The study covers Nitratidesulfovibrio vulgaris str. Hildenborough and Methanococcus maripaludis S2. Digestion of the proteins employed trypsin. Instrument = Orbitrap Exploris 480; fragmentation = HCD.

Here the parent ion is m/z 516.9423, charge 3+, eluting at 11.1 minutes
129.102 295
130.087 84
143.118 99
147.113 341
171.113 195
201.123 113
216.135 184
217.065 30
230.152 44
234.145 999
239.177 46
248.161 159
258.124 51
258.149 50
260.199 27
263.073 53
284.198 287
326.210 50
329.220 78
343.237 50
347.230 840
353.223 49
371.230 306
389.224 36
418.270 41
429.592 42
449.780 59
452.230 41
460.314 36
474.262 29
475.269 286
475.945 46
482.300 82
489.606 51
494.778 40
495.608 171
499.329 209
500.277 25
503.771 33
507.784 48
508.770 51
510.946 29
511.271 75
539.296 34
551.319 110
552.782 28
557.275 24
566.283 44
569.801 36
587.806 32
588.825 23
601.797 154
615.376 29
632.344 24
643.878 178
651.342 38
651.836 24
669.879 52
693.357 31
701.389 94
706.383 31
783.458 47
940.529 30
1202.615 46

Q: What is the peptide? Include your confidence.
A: M[+15.9949]DGKLRADEVAVTK (prob. 99%)

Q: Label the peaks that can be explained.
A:
- y1-H2O, 129.102
- y1-NH3, 130.087
- internal VA-CO, 143.118
- y1, 147.113
- internal VA, 171.113
- y4-NH3²⁺, 201.123
- y2-H2O, 230.152
- y2, 248.161
- b2, 263.073
- y3-H2O, 329.220
- y3, 347.230
- internal VAVT, 371.230
- y4, 418.270
- b8²⁺, 452.230
- y9²⁺, 494.778
- prec-CH4SO³⁺, 495.608
- y5-H2O, 499.329
- prec-H2O³⁺, 510.946
- prec-NH3³⁺, 511.271
- y10²⁺, 551.319
- b10-H2O²⁺, 557.275
- b10²⁺, 566.283
- b11²⁺, 601.797
- y11²⁺, 615.376
- y12²⁺, 643.878
- b12²⁺, 651.342
- b13-NH3²⁺, 693.357
- y13²⁺, 701.389
- b11, 1202.615